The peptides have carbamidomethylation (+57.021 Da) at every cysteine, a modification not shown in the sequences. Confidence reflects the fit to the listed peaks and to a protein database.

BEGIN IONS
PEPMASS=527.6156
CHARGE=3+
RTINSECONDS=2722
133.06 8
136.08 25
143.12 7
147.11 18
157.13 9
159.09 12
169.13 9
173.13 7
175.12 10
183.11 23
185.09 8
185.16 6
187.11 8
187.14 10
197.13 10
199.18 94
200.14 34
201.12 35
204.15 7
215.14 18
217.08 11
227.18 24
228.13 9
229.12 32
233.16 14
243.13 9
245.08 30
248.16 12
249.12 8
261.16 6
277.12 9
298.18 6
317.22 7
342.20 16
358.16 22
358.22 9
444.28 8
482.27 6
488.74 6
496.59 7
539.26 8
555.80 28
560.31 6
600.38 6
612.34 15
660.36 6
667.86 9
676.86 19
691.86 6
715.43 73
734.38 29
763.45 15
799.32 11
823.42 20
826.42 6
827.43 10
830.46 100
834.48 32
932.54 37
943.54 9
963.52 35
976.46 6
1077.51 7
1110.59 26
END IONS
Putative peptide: LDELFEAYRPVTK
P(correct): 99%
Other contenders: none found
Formula: C73H113N17O22; Monoisotopic mass: 1579.8246 Da; Precursor error: +0.2 ppm; Bonds covered: 11 of 12; Neutral mass: 1579.825 Da; Residues whose order the peaks leave open: P10-V11
Labelled peaks: 147.11 y1, 248.16 y2, 444.28 y4, 600.38 y5, 763.45 y6, 834.48 y7, 963.52 y8, 482.27 y8(2+), 1110.59 y9, 555.80 y9(2+), 612.34 y10(2+), 676.86 y11(2+), 734.38 y12(2+), 229.12 b2, 358.16 b3, 667.86 y11-H2O(2+), 201.12 a2, 298.18 PVT internal, 136.08 immonium Y

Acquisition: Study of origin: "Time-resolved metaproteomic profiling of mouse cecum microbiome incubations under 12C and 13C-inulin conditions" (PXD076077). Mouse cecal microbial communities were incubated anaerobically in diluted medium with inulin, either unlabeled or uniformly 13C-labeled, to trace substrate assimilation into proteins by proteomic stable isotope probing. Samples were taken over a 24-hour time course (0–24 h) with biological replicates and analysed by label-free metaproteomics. Protein cleavage by trypsin. How were the spectra acquired? On Orbitrap Fusion, using HCD.